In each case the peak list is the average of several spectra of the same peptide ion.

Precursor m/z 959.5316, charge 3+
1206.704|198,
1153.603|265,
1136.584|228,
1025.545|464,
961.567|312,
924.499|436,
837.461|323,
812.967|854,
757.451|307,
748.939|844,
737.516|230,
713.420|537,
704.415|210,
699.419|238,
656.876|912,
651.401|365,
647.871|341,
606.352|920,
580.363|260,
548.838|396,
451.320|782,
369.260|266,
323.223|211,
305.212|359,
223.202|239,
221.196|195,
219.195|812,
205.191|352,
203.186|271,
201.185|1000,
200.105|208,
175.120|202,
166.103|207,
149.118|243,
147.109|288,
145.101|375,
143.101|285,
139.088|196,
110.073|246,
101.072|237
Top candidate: [+304.2054]-K[+304.2054]LMDDTIAQVQTSGEAEK[+304.2054]
Conf.: near certain, 99%
Mods: an iTRAQ 8-plex tag on the N-terminus, an iTRAQ 8-plex tag on K1 and an iTRAQ 8-plex tag on K18
Elemental formula: C102[13C]21H210N31[15N]3O41S
Matched intensity: 60%
Bonds covered: 14 of 17
Protein match: Glutamate/aspartate import solute-binding protein (gltI, P37902)
Location: 247-264
Protein's organism: Escherichia coli
Order taken from the database: L2-D4, G14-E15
Ions assigned:
- 101.072: imm. Q
- 200.105: int. AQ
- 305.212: cleaved tag
- 369.260: b1++
- 451.320: y1
- 548.838: b4++
- 580.363: y2
- 606.352: b5++
- 647.871: b6-H2O++
- 651.401: y3
- 656.876: b6++
- 704.415: b7-H2O++
- 713.420: b7++
- 737.516: b1
- 748.939: b8++
- 812.967: b9++
- 837.461: y5
- 924.499: y6
- 1025.545: y7
- 1136.584: y8-NH3
- 1153.603: y8

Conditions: Sample origin: Escherichia coli. Fragmentation method: HCD.